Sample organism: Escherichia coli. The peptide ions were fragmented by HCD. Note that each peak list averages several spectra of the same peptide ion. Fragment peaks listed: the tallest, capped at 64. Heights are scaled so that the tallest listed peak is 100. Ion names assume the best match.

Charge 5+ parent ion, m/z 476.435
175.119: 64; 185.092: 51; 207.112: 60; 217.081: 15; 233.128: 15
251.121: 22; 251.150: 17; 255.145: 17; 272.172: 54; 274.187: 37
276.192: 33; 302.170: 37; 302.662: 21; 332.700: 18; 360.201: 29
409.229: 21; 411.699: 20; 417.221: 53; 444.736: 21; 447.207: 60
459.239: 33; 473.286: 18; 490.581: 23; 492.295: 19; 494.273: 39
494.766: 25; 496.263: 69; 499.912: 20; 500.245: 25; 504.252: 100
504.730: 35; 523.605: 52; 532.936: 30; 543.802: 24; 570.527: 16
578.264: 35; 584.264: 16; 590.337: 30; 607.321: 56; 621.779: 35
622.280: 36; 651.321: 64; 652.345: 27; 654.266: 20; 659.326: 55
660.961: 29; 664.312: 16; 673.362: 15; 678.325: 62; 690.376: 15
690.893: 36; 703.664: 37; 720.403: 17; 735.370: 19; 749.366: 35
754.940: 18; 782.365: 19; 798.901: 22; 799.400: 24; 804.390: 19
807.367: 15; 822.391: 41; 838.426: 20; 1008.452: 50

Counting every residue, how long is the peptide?
20 amino acid residues.

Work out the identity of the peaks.
175.119: y(1), 360.201: y(3), 417.221: y(4), 504.252: y(5), 651.321: y(6), 782.365: y(7), 807.367: y(13) 2+, 584.264: y(14) 3+, 660.961: y(16) 3+, 703.664: y(17) 3+, 798.901: b(13) 2+, 532.936: b(13) 3+, 659.326: y(11)-H2O 2+, 799.400: b(13) 2+ isotope

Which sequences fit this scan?
VGLKTEHYDRYPHMFSGGQR, probability 99%

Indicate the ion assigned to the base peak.
m/z: 504.252 | Ion: y(5) | Description: the last 5 residues (SGGQR), charge 1+